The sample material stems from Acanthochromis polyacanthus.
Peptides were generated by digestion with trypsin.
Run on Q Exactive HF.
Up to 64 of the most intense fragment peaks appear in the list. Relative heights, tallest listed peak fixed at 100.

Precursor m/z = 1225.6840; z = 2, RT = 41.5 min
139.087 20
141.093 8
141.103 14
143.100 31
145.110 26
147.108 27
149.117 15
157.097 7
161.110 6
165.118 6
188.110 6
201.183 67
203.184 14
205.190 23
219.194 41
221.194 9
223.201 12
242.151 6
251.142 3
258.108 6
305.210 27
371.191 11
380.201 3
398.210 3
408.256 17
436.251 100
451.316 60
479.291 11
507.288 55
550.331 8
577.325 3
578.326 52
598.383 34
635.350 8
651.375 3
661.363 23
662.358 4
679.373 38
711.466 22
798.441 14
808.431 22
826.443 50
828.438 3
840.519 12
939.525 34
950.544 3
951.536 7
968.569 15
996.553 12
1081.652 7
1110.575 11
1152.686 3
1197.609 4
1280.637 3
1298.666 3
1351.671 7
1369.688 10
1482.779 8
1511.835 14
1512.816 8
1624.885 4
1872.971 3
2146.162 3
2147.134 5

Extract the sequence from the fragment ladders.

Precursor m/z 1225.6840, charge 2+, neutral mass 2449.353 Da.

y series | from C-terminus | start H2O + H+ (19.018):
y1 451.316: +432.298 = K(+304.21)
y2 598.383: +147.067 = F
y3 711.466: +113.083 = L/I
y4 840.519: +129.053 = E
y5 968.569: +128.050 = Q
y6 1081.652: +113.083 = L/I
y7 1152.686: +71.034 = A
y? 1511.835: +359.149 = a gap (residues unknown)
Last y ion to MH+: 938.53 = a gap (residues unknown)

The b-ion series, read from the N-terminus, with a start of 1.007 (one proton):
b1 436.251: +435.244 = M with the terminal +304.21
b2 507.288: +71.037 = A
b3 578.326: +71.038 = A
b4 679.373: +101.047 = T
b5 826.443: +147.070 = F
b6 939.525: +113.082 = L/I
b7 996.553: +57.028 = G
b9 1197.609: +201.056 = a gap that may be N + S (this step gives no order)
b10 1298.666: +101.057 = T
b11 1369.688: +71.022 = A
b12 1482.779: +113.091 = L/I

Together the steps give (+304.21)-MAATFLG(201.056 Da)TALQELFK(+304.21), with each open stretch written as its mass. Leu and Ile weigh the same, so both are written L.

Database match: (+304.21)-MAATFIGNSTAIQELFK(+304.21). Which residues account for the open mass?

Gap 201.056 -> NS (201.075)
Whole peptide: calculated 2449.350 Da, measured 2449.353.

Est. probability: 0.99
Identified fragments: [(242.151, "int IQ"), (258.108, "int QE"), (305.210, "intact tag"), (371.191, "int IQE"), (408.256, "a(1)+"), (436.251, "b(1)+"), (451.316, "y(1)+"), (479.291, "a(2)+"), (507.288, "b(2)+"), (550.331, "a(3)+"), (578.326, "b(3)+"), (598.383, "y(2)+"), (651.375, "a(4)+"), (661.363, "b(4)-H2O+"), (679.373, "b(4)+"), (711.466, "y(3)+"), (798.441, "a(5)+"), (808.431, "b(5)-H2O+"), (826.443, "b(5)+"), (840.519, "y(4)+"), (939.525, "b(6)+"), (951.536, "y(5)-NH3+"), (968.569, "y(5)+"), (996.553, "b(7)+"), (1081.652, "y(6)+"), (1110.575, "b(8)+"), (1152.686, "y(7)+"), (1197.609, "b(9)+"), (1298.666, "b(10)+"), (1369.688, "b(11)+"), (1482.779, "b(12)+"), (1511.835, "y(11)+")]